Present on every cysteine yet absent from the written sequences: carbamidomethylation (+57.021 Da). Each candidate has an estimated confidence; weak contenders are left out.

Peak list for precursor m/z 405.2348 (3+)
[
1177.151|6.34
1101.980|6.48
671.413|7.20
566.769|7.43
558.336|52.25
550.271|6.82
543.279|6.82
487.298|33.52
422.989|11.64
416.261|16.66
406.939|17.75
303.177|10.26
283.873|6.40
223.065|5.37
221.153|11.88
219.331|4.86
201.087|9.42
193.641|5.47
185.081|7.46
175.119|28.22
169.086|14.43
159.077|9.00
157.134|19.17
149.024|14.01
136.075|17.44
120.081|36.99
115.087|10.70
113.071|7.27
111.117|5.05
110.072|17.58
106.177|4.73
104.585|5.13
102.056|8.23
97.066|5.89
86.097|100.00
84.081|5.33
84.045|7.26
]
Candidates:
1. ASAELALAALQR (99%)
Modifications: none; Elemental formula: C52H92N16O17; Theoretical neutral mass: 1212.6826 Da; Bond coverage: 7 of 11; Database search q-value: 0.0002; Species: Pseudomonas aeruginosa; Stretches of unproven order: A1-S2, A3-A6
Annotated peaks:
y_1 175.119
y_2 303.177
y_3 416.261
y_4 487.298
y_5 558.336
y_6 671.413
b_2 159.077
b_6 543.279
AE internal 201.087
immonium E-H2O 84.045
immonium L/I 86.097
immonium E 102.056

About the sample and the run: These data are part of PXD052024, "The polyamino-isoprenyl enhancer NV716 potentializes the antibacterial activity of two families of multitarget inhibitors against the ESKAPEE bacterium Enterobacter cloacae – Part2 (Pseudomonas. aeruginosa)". The biological material was derived from Pseudomonas aeruginosa BWHPSA046. Enzyme used for proteolysis: trypsin. Recorded on Q Exactive Plus. Fragments with a clear isotope pattern were recalculated as singly charged ions.